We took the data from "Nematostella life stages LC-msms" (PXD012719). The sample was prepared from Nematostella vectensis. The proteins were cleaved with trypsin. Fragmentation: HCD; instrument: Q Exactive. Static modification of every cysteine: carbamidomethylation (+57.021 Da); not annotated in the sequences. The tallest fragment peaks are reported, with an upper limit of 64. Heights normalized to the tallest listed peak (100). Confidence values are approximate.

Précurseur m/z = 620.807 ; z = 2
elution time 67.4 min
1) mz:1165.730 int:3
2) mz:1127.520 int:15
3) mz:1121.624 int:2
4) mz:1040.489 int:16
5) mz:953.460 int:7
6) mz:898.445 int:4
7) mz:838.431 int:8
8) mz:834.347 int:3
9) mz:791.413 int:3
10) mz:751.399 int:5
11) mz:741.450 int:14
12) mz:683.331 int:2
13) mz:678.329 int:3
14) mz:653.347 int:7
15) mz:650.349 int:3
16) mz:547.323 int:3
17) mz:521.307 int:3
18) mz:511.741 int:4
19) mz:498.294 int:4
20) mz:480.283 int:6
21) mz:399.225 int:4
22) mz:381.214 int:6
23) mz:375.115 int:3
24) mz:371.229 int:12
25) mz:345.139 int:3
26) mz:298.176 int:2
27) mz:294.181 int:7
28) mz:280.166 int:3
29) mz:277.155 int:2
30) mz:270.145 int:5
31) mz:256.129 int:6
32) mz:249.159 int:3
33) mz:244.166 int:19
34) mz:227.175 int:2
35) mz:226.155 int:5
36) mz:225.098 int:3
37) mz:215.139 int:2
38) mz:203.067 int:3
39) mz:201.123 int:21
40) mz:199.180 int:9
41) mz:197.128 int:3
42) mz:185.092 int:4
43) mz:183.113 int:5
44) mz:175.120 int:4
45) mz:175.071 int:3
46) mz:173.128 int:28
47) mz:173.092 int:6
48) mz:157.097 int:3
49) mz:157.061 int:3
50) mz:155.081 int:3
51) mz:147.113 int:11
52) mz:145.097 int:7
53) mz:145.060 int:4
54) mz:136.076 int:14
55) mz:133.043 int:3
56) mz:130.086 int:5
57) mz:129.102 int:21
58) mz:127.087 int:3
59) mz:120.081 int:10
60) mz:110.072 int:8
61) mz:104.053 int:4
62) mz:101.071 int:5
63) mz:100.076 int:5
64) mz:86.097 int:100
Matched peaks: 86.10 [immonium L/I]; 120.08 [immonium F]; 129.10 [y1-H2O+]; 130.09 [y1-NH3+]; 147.11 [y1+]; 157.06 [internal SS-H2O]; 173.13 [a2+]; 175.07 [internal SS]; 183.11 [b2-H2O+]; 201.12 [b2+]; 203.07 [internal SD]; 270.15 [b3-H2O+]; 277.16 [y2-NH3+]; 294.18 [y2+]; 345.14 [internal TEN]; 511.74 [y9-H2O++]; 521.31 [y4+]; 650.35 [y5+]; 751.40 [y6+]; 834.35 [b8+]; 838.43 [y7+]; 953.46 [y8+]; 1040.49 [y9+]; 1127.52 [y10+]
Candidate: ISSDSTENIFK
Est. probability: 99%
Modifications: none
Molecular formula: C53H85N13O21
Monoisotopic mass: 1239.5983 Da
Matched intensity: 59%
Cleavages seen: 10 of 10
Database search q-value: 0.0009
Protein's organism: Nematostella vectensis
Specificity: one end was not made by the enzyme